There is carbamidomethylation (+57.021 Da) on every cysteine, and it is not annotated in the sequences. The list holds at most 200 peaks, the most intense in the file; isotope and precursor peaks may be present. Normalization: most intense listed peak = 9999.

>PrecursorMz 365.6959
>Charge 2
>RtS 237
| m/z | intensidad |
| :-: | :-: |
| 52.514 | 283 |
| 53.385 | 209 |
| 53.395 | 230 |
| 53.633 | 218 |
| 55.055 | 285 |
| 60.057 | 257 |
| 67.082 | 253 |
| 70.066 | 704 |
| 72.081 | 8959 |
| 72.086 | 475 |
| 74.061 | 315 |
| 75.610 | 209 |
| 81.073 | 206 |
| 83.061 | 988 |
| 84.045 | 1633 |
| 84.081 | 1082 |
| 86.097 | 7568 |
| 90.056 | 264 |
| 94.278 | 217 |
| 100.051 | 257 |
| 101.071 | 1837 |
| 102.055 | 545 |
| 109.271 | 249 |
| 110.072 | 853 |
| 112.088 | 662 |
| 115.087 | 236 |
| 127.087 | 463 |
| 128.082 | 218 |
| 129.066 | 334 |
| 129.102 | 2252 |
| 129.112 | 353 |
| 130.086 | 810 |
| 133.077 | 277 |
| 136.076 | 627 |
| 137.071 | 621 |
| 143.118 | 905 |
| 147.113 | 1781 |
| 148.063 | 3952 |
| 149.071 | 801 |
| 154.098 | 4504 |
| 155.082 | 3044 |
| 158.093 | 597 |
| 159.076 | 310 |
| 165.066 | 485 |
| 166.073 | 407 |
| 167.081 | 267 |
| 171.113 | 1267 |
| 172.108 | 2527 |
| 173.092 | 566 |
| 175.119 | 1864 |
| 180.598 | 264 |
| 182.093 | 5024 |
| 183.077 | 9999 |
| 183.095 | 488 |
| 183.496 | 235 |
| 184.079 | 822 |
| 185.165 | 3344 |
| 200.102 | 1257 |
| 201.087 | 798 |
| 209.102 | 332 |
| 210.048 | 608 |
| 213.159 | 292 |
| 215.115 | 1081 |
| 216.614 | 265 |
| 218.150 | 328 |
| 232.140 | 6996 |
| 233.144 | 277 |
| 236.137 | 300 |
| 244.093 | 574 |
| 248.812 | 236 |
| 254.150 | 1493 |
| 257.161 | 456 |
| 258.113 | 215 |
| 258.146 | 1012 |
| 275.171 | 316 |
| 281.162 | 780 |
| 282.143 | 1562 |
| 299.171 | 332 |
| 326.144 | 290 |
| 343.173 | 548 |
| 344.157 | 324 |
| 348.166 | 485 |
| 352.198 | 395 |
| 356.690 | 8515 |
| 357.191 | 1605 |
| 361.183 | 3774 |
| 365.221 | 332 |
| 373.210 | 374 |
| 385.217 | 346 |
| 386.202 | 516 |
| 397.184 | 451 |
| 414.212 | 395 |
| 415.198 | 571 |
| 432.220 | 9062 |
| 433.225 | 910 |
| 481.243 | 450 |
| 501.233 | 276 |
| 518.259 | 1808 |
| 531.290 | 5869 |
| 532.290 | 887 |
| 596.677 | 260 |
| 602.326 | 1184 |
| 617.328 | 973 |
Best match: QAVAEGR, probability 0.99
Mods: none; Precursor mass error: +0.4 ppm; Explained intensity: 62%; Backbone bonds with an ion: 6 of 6; Organism: Caenorhabditis elegans; Measured neutral mass: 729.377 Da; Residues the ladder does not order: none
Assigned peaks:
imm V 72.08
imm E-H2O 84.05
a1 101.07
imm E 102.06
imm R-NH3 112.09
imm R 129.11
internal-AV-CO 143.12
y1-NH3 158.09
internal-AV 171.11
a2 172.11
internal-AE-CO 173.09
y1 175.12
b2-H2O 182.09
b2-NH3 183.08
b2-H2O 13C 183.10
b2-NH3 13C 184.08
b2 200.10
internal-AE 201.09
y2-NH3 215.12
y4 2+ 216.61
y2 232.14
y2 13C 233.14
b3-H2O 281.16
b3-NH3 282.14
b3 299.17
y3-H2O 343.17
y3-NH3 344.16
b4-H2O 352.20
precursor-H2O 2+ 356.69
precursor-H2O 2+ 13C 357.19
y3 361.18
y4-H2O 414.21
y4-NH3 415.20
y4 432.22
y4 13C 433.23
b5-H2O 481.24
y5 531.29
y5 13C 532.29
y6 602.33

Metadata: Species in the dataset: Caenorhabditis elegans and Homo sapiens. Proteins were cut into peptides with trypsin. MS2 spectra: HCD, acquired on Q Exactive HF.